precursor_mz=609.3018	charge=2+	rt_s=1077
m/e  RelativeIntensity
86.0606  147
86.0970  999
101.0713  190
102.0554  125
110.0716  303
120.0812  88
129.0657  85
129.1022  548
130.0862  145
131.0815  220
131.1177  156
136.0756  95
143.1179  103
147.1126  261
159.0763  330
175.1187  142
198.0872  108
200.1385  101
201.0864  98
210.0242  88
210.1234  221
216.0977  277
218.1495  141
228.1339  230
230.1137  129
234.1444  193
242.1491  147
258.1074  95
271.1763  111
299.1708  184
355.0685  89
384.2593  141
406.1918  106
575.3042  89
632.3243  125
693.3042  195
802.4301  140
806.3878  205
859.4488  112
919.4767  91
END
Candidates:
- TGAEGAVLD(cam)EAK (confidence 30%)
- TGAEGAVLDE(cam)AK (confidence 20%)
- (cam)-TGAEGAVLDEAK (confidence 15%)
Marked peaks (first sequence):
147.1126: y1
218.1495: y2
632.3243: y5
802.4301: y7
859.4488: y8
159.0763: b2
230.1137: b3
129.1022: y1-18
130.0862: y1-17
200.1385: y2-18
131.0815: a2
228.1339: internal-GAV
258.1074: internal-GAE
86.0970: immonium L/I
102.0554: immonium E

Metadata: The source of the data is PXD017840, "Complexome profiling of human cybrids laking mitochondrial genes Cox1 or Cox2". Species: Homo sapiens. Experimental condition: run type: fraction series; strain: 143B osteosarcoma-derived cybrid; genotype: lacking mitochondrial MT-CO1 (Cox1); extract: blue-native gel slice, in-gel tryptic digest; fraction: 37. Proteolytic enzyme: trypsin. Instrument: Q Exactive; fragmentation: HCD.